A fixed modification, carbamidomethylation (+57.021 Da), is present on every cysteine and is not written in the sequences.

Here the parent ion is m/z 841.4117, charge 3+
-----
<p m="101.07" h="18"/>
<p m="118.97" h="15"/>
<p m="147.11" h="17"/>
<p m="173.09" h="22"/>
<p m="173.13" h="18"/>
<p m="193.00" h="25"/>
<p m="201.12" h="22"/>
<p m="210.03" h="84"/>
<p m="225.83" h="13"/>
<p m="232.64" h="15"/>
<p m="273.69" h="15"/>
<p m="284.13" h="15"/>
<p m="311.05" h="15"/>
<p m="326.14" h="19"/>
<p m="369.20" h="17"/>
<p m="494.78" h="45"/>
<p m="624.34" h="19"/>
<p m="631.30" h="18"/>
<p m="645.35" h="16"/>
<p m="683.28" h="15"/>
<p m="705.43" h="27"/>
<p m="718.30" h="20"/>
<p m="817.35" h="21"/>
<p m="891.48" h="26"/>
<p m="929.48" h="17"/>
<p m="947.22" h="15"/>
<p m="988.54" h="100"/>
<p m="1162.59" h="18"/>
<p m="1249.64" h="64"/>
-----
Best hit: ATEDATEVQQSISSSPGEGAIVAFK
Confidence: fairly high
Not ruled out: n/a
PTMs: none
Explained intensity: 58%
Measured neutral mass: 2521.213 Da
Stretches of unproven order: A1-T2, E3-E7, Q9-I12, G17-E18, G19-F24
Peak assignments:
147.11: y1
705.43: y7
891.48: y9
988.54: y10
494.78: y10^2+
1162.59: y12
1249.64: y13
173.09: b2
718.30: b7
817.35: b8
284.13: b3-18
173.13: internal SI-28
201.12: internal SI
101.07: imm Q

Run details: Digestion was done with trypsin. The spectra come from Q Exactive, and fragmentation was by HCD.